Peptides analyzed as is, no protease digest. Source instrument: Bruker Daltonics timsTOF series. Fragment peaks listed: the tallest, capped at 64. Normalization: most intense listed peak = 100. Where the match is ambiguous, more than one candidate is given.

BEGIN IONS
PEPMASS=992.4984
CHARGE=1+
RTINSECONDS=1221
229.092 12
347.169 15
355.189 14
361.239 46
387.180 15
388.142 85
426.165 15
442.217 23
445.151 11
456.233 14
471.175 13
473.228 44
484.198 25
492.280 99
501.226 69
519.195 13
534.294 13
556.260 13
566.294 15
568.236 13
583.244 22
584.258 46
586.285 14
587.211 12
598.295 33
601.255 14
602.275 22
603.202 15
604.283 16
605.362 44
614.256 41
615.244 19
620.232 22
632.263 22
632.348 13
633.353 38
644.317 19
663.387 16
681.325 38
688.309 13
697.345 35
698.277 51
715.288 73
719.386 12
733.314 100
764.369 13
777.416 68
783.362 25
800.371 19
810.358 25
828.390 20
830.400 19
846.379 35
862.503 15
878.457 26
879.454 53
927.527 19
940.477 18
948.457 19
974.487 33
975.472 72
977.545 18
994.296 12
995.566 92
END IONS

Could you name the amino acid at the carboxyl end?
Lysine, symbol K.

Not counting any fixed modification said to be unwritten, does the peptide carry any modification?
The answer is no.

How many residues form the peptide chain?
9 residues.

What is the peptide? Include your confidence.
NTGDIMTLK, near certain

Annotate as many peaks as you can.
361.239 y3; 387.180 internal TGDI; 388.142 b4; 473.228 a5; 484.198 b5-NH3; 492.280 y4; 501.226 b5; 605.362 y5; 614.256 b6-H2O; 615.244 b6-NH3; 632.263 b6; 733.314 b7; 777.416 y7; 828.390 b8-H2O; 878.457 y8; 974.487 precursor-H2O; 975.472 precursor-NH3

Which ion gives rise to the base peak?
The signal at m/z 733.314 is annotated b7: the first 7 residues (NTGDIMT), charge 1+.

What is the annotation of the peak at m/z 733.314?
m/z 733.314 is due to b7, that is, the first 7 residues (NTGDIMT), charge 1+.